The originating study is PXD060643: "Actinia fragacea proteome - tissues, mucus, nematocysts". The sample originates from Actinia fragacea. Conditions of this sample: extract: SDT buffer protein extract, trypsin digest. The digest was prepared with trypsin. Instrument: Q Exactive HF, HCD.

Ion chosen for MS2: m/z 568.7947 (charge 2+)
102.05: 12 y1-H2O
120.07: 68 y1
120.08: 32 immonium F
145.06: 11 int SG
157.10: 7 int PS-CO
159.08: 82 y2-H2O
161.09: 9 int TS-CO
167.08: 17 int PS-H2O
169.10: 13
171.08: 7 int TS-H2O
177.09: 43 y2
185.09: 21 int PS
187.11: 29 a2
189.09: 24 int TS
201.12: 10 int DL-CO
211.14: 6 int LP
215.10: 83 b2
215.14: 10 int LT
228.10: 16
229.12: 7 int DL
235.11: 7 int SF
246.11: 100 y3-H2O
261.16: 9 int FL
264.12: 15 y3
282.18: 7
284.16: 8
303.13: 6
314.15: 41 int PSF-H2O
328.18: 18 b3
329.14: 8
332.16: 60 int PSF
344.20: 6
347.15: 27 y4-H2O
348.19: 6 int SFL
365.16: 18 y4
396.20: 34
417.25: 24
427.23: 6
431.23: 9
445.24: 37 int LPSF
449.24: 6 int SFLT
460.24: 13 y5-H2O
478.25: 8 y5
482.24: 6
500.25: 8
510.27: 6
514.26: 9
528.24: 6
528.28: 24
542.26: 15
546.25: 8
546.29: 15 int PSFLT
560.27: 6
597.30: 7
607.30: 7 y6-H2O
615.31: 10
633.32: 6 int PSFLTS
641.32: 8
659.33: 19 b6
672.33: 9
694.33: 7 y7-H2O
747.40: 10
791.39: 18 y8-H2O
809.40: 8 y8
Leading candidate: VDLPSFLTSGT - 0.99
Modifications: none | Theoretical neutral mass: 1135.5761 Da | Cleavages seen: 7 of 10 | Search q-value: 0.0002 | Protein: Ganglioside GM2 activator-like (LOC116307943, A0A6P8J8N3) | Neutral mass: 1135.575 Da